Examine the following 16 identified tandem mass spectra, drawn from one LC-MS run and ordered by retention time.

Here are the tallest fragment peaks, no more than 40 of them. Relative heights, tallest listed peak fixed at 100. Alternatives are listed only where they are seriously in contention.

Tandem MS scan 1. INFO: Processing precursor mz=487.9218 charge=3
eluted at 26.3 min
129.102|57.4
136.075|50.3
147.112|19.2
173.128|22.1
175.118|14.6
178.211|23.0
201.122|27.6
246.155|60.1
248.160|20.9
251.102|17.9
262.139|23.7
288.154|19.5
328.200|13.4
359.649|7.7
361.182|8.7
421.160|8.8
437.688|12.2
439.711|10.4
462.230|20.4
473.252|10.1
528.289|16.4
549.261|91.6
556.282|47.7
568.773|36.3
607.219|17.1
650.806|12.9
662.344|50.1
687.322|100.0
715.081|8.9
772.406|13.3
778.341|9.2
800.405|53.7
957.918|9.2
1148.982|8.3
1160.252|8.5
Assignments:
173.128,int LS-28
175.118,y1
201.122,int LS
246.155,y2
361.182,y3
462.230,y4
528.289,a5
549.261,y5
556.282,b5
662.344,y6
687.322,b6
772.406,a7
800.405,b7
Ranking:
#1 RQEAAMLLSTDAR (confidence 99%)
Bonds covered: 8 of 12
Organism: Mycolicibacterium smegmatis

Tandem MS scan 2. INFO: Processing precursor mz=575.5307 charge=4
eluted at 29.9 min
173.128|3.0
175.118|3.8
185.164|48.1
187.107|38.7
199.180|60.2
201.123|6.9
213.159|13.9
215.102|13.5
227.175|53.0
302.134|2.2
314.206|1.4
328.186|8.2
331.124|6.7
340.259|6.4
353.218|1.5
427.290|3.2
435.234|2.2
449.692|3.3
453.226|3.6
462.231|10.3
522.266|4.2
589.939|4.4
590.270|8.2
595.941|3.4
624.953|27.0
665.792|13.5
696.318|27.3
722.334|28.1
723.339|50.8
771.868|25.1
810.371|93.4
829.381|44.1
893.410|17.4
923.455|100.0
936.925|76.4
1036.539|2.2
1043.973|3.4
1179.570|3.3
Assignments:
175.118,y1
185.164,a2
187.107,int VS
213.159,b2
215.102,int VD
302.134,int DVS
328.186,b3
331.124,int SQD
595.941,y14(3+)
624.953,y15(3+)
665.792,y10(2+)
696.318,y17(3+)
722.334,y11(2+)
771.868,y12(2+)
829.381,y13(2+)
893.410,y14(2+)
936.925,y15(2+)
1043.973,y17(2+)
Ranking:
#1 LVDVSQDVIVREHDC[+57.0215]ETER (confidence 99%)
Bonds covered: 9 of 18
Organism: Mycolicibacterium smegmatis

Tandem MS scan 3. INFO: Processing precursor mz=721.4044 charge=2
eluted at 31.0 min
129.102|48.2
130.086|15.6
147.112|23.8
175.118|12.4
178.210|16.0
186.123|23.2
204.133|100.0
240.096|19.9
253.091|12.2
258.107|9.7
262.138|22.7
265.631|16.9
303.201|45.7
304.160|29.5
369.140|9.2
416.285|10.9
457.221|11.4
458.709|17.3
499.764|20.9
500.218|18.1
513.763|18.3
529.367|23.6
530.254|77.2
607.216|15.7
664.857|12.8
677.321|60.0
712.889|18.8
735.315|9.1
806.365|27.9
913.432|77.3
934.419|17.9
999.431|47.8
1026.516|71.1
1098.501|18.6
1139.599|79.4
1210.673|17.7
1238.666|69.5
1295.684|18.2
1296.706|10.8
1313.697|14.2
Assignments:
129.102,y1-18
130.086,y1-17
147.112,y1
186.123,y2-18
204.133,y2
240.096,int GAE-18
258.107,int GAE
303.201,y3
416.285,y4
457.221,b9(2+)
513.763,b10(2+)
529.367,y5
664.857,y13(2+)
712.889,precursor-17(2+)
913.432,b9
1026.516,b10
1139.599,b11
1210.673,a12
1238.666,b12
1295.684,b13
Ranking:
#1 IGAEVRDGDILVGK (confidence 90%)
Bonds covered: 6 of 13
Organism: Mycolicibacterium smegmatis

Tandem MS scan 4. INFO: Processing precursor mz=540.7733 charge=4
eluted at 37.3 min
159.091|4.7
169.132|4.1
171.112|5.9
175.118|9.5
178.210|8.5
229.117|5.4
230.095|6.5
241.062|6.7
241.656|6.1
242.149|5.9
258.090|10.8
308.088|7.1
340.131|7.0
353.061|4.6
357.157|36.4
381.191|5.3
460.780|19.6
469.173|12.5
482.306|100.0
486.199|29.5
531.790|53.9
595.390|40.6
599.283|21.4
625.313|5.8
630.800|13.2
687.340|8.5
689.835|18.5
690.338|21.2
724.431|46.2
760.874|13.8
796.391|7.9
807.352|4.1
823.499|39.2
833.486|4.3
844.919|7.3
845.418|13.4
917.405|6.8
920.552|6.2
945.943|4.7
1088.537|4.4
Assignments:
171.112,b2
175.118,y1
630.800,y11(2+)
687.340,y12(2+)
760.874,y13(2+)
796.391,y14(2+)
844.919,y15(2+)
845.418,y15(2+) isotope
945.943,y17(2+)
1088.537,y9
Ranking:
#1 AVVSDPAFIGDGEKFDVHTR (confidence 90%)
Bonds covered: 9 of 19
Organism: Mycolicibacterium smegmatis

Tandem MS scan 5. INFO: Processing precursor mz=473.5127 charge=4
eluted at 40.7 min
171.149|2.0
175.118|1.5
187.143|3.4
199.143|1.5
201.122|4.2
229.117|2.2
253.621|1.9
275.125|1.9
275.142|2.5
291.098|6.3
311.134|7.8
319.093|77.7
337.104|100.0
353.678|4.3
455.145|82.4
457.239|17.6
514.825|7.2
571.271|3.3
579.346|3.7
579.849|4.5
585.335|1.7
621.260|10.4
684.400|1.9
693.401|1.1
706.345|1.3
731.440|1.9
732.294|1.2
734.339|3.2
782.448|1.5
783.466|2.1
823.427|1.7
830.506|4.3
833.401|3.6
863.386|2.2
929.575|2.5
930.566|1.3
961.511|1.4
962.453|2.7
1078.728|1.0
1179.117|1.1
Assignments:
253.621,b4(2+)
311.134,b5(2+)
514.825,y9(2+)
579.346,y10(2+)
579.849,y10(2+) isotope
621.260,b5
684.400,y12-18(2+)
693.401,y12(2+)
706.345,a6
731.440,y6
734.339,b6
823.427,b14(2+)
830.506,y7
863.386,b7
929.575,y8
962.453,b8
Ranking:
#1 [-17.0265]-QEKHDIEVVVDRLTVK (confidence 90%)
Bonds covered: 8 of 15
Organism: Mycolicibacterium smegmatis

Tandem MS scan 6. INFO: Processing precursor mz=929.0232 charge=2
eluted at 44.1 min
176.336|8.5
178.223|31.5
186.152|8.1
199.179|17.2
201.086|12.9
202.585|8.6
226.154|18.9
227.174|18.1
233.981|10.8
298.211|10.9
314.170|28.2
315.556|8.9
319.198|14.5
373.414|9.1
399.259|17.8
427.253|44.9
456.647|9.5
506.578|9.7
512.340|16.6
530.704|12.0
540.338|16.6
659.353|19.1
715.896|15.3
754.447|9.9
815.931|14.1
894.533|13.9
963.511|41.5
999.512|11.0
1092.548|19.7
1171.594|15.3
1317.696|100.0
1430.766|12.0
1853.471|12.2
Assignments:
199.179,a2
201.086,int AE
226.154,int PK
227.174,b2
298.211,b3
314.170,int LAE
319.198,y3
399.259,a4
427.253,b4
512.340,a5
540.338,b5
659.353,y12(2+)
715.896,y13(2+)
815.931,y15(2+)
894.533,b8
963.511,y9
1092.548,y10
1317.696,y12
1430.766,y13
Ranking:
#1 LLAELPKEPAEFTVTAK (confidence 90%)
Bonds covered: 7 of 16
Organism: Mycolicibacterium smegmatis

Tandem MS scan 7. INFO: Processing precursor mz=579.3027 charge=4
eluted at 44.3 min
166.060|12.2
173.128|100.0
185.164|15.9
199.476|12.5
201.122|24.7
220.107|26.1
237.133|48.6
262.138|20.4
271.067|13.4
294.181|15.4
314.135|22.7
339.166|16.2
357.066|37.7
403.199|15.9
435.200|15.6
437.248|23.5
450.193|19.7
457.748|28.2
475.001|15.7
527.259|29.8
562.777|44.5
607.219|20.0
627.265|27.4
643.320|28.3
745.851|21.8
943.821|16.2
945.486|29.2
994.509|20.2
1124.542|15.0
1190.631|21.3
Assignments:
294.181,y2
314.135,b5(2+)
435.200,b7(2+)
527.259,b9(2+)
562.777,b10(2+)
627.265,b5
643.320,y4
994.509,y7
1124.542,b10
1190.631,y9
Ranking:
#1 ERM[+15.9949]GHIELAAPVTHIWYFK (confidence 90%)
Bonds covered: 7 of 18
Organism: Mycolicibacterium smegmatis

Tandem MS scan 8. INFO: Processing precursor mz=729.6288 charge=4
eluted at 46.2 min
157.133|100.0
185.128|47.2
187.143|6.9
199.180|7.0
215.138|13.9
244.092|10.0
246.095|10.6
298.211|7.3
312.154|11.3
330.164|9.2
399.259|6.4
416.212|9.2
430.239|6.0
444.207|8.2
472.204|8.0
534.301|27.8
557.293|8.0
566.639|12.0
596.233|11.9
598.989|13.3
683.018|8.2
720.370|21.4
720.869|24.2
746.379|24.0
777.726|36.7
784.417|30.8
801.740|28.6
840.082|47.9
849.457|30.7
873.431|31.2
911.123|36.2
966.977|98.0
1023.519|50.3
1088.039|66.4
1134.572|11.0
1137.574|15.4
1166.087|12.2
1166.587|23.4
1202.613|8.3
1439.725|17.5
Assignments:
157.133,a2
185.128,b2
187.143,int LT-28
215.138,int LT
244.092,int DAG
298.211,b3
312.154,int LTD-18
330.164,int LTD
399.259,b4
720.370,y14(2+)
720.869,y14(2+) isotope
777.726,y22(3+)
784.417,y15(2+)
873.431,y25(3+)
911.123,y26(3+)
966.977,y18(2+)
1023.519,y19(2+)
1088.039,y20(2+)
1137.574,y21(2+)
1166.087,y22(2+)
1166.587,y22(2+) isotope
1439.725,y14
Ranking:
#1 AILTDAGVEISYDKPAHAQSAAAAEFLR (confidence 90%)
Bonds covered: 10 of 27
Organism: Mycolicibacterium smegmatis

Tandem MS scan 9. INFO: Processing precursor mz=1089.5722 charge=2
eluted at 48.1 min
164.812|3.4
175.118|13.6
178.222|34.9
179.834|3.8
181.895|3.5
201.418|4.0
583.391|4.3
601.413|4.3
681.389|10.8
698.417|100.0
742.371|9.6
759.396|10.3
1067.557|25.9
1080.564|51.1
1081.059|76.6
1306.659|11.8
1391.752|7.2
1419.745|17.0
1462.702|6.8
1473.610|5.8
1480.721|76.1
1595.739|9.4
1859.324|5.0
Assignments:
175.118,y1
583.391,b5
681.389,b6-17
698.417,b6
742.371,y7-17
759.396,y7
1080.564,precursor-18(2+)
1081.059,precursor-17(2+)
1306.659,b12
1391.752,a13
1419.745,b13
1462.702,y14-18
1480.721,y14
1595.739,y15
Ranking:
#1 RVTIIDSGSTEFLPGSLTER (confidence 90%)
Bonds covered: 5 of 19
Organism: Mycolicibacterium smegmatis

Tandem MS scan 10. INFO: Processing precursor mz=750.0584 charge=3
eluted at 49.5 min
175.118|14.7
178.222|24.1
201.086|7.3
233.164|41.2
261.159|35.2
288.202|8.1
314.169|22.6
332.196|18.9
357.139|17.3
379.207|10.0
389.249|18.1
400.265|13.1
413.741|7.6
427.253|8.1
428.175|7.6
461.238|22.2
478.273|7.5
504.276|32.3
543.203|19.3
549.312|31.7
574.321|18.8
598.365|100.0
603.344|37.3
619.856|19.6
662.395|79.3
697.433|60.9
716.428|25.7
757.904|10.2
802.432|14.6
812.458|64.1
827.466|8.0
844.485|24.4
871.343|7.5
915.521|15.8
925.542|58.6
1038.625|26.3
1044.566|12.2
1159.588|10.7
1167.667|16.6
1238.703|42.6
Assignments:
175.118,y1
288.202,y2
357.139,int PGSD
379.207,b3
389.249,y3
413.741,y7-18(2+)
428.175,int PGSDA
478.273,b4
504.276,y4
543.203,int PGSDAD
549.312,b5
603.344,y5
662.395,b6
716.428,y6
827.466,y7-17
844.485,y7
915.521,y8
1044.566,y9
1159.588,y10
Ranking:
#1 HQIVALPGSDADEAQLVDTLR (confidence 99%)
Bonds covered: 14 of 20
Organism: Mycolicibacterium smegmatis
Probable co-eluting peptide: FLAELLDVPTPKR/2 at m/z 749.94, with b2 261.159, b3 332.196, y3 400.265, b4 461.238, b5 574.321, y5 598.365, y6 697.433, b7 802.432, y7 812.458, y8 925.542, y9 1038.625, y10 1167.667, y11 1238.703

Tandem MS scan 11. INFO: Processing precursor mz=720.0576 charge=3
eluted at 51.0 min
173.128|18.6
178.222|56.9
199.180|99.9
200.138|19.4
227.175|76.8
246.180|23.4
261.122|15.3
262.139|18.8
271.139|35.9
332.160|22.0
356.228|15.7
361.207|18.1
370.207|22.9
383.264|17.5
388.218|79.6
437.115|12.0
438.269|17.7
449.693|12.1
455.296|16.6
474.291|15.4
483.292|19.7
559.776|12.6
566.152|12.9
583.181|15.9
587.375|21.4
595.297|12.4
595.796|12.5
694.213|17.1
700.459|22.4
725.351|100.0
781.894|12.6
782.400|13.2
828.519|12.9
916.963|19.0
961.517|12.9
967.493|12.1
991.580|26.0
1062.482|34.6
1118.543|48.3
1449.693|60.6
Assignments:
199.180,a2
227.175,b2
261.122,int PY
271.139,int GVN
332.160,int PYA
370.207,y4-18
383.264,b4
388.218,y4
559.776,y10(2+)
595.297,y11(2+)
595.796,y11(2+) isotope
725.351,y13(2+)
781.894,y14(2+)
782.400,y14(2+) isotope
916.963,y17(2+)
1118.543,y10
1449.693,y13
Ranking:
#1 LIVGVNIPYAPNEFKDPSGK (confidence 90%)
Bonds covered: 8 of 19
Organism: Mycolicibacterium smegmatis
Probable co-eluting peptide: C[+57.0215]EM[+15.9949]EQQSQEYQILLDVK/3 at m/z 719.67, with y2 246.180, y3 361.207, b3 437.115, y4 474.291, y5 587.375, b5 694.213, y6 700.459, y7 828.519, y8 991.580

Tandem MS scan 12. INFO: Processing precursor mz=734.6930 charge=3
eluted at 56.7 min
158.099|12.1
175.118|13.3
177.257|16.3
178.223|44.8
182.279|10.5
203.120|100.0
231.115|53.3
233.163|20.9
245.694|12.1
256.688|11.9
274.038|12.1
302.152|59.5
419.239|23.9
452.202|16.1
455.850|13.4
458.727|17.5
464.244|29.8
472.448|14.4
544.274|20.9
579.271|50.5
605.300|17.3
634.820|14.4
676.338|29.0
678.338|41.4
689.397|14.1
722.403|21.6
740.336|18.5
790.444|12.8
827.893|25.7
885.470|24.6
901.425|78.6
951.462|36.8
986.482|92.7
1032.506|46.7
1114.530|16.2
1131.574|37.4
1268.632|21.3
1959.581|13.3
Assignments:
175.118,y1
203.120,a2
231.115,b2
302.152,b3
419.239,y3
605.300,y5
634.820,y11(2+)
676.338,y6
827.893,b16(2+)
901.425,y16(2+)
986.482,y18(2+)
1032.506,y9
1131.574,y10
1268.632,y11
Ranking:
#1 MVAVFADAEHVEQVAGEFPR (confidence 99%)
Bonds covered: 11 of 19
Organism: Mycolicibacterium smegmatis

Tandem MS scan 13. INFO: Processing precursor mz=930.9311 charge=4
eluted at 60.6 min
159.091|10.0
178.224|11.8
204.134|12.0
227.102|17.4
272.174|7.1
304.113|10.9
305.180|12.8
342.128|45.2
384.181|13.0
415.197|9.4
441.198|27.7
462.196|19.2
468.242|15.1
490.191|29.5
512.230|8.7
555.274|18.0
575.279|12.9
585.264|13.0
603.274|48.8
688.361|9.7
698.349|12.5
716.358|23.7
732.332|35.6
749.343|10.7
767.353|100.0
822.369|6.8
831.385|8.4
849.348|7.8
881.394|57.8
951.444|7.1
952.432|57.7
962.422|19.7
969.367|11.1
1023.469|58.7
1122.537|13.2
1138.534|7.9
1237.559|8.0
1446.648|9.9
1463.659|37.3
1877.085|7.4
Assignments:
159.091,imm W
204.134,y2
227.102,int PE
304.113,b3
305.180,y3
342.128,int PED
384.181,y7(2+)
415.197,int DWI
441.198,y8(2+)
462.196,a4
468.242,y4
490.191,b4
512.230,int PEDVA
555.274,y5
575.279,a5
585.264,b5-18
603.274,b5
688.361,a6
698.349,b6-18
716.358,b6
732.332,y14(2+)
749.343,y7-18
767.353,y7
831.385,b7
881.394,y8
951.444,y19-18(2+)
952.432,y9
962.422,b8
1023.469,y10
1122.537,y11
1237.559,y12
1463.659,y14
Ranking:
#1 TSDWIIDMGPEGGAGGGTVVAQGTPEDVAANPDSYTGK (confidence 90%)
Bonds covered: 17 of 37
Organism: Mycolicibacterium smegmatis

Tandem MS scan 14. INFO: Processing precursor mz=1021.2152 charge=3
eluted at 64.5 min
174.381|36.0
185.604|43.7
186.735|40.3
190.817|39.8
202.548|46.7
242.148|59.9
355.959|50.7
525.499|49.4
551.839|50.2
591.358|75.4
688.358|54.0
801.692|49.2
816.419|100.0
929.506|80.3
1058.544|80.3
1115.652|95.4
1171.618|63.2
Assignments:
242.148,int IQ
591.358,b5
688.358,y6
816.419,y7
929.506,y8
1058.544,y9
1115.652,b11
1171.618,y10
Ranking:
#1 VLIHQPALSGVIQGQFSDLEIQAAEIER (confidence 90%)
Bonds covered: 7 of 27
Organism: Mycolicibacterium smegmatis

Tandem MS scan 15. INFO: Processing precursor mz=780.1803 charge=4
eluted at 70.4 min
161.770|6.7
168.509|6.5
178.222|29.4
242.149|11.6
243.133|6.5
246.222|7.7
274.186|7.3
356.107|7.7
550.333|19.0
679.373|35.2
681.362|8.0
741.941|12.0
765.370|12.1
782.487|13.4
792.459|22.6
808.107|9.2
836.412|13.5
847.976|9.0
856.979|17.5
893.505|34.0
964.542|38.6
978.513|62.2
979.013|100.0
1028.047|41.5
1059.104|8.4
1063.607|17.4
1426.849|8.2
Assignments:
243.133,int IE
274.186,y2
550.333,y4
679.373,y5
782.487,b8
792.459,y6
893.505,y7
964.542,y8
978.513,b19(2+)
979.013,b19(2+) isotope
1028.047,b20(2+)
1063.607,y9
Ranking:
#1 KLGLNAGKPITSSTLTEEDVVATIEYLVR (confidence 90%)
Bonds covered: 9 of 28
Organism: Mycolicibacterium smegmatis

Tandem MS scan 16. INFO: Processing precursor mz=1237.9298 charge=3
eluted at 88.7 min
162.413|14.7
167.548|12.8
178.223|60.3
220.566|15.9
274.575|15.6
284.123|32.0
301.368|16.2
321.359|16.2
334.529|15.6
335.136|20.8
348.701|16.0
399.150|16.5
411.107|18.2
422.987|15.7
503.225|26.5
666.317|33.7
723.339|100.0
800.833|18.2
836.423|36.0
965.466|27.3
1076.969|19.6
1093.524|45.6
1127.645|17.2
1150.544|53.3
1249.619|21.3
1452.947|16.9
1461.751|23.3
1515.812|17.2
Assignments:
284.123,int DPA
335.136,b3
399.150,int DPAD
503.225,b5
666.317,y6
723.339,y7
836.423,y8
965.466,y9
1093.524,y11
1150.544,y12
1249.619,y13
Ranking:
#1 GYNPAPAPEWDDLDVDPADLVVIVGGAELGPYGSSR (confidence 90%)
Bonds covered: 9 of 35
Organism: Mycolicibacterium smegmatis

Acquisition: The origin of the sample is Mycolicibacterium smegmatis. Recorded for this sample: material: cells; genotype: CarD-FLAG; treatment: anhydrotetracycline induction; dose: 1 ng/mL anhydrotetracycline; time: exponential phase (6 h); medium: Middlebrook 7H9 with 0.2% glycerol and 0.05% Tween 80; extract: anti-FLAG immunoprecipitation eluate. The peptides come from proteins digested with trypsin. Fragmentation was carried out by HCD, with Orbitrap Fusion Lumos as the instrument.